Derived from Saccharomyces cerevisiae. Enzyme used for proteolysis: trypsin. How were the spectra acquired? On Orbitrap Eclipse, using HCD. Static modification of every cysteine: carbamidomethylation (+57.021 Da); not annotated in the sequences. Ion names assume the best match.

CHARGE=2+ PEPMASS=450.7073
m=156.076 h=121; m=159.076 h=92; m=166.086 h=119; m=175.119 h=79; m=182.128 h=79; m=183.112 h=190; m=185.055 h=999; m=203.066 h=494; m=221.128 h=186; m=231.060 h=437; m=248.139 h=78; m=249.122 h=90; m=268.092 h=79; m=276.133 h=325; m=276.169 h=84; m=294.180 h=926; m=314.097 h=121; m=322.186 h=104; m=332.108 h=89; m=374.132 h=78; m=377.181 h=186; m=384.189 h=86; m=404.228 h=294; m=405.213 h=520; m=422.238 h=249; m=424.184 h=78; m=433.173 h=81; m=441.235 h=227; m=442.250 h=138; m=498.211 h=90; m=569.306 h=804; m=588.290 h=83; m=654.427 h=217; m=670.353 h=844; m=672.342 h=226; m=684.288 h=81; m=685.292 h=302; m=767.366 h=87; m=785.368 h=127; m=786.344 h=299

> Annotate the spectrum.
y2 294.180 | y3 422.238 | y4 569.306 | y5 670.353 | b2 231.060 | b3 332.108 | y2-H2O 276.169 | y3-H2O 404.228 | y3-NH3 405.213 | y6-H2O 767.366 | y6-H2O 2+ 384.189 | b3-H2O 314.097 | a2 203.066 | internal TF-CO 221.128 | internal FQ-CO 248.139 | internal TF 249.122 | internal FQ 276.133 | internal TFQ 377.181

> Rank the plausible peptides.
DDTFQFK - 99%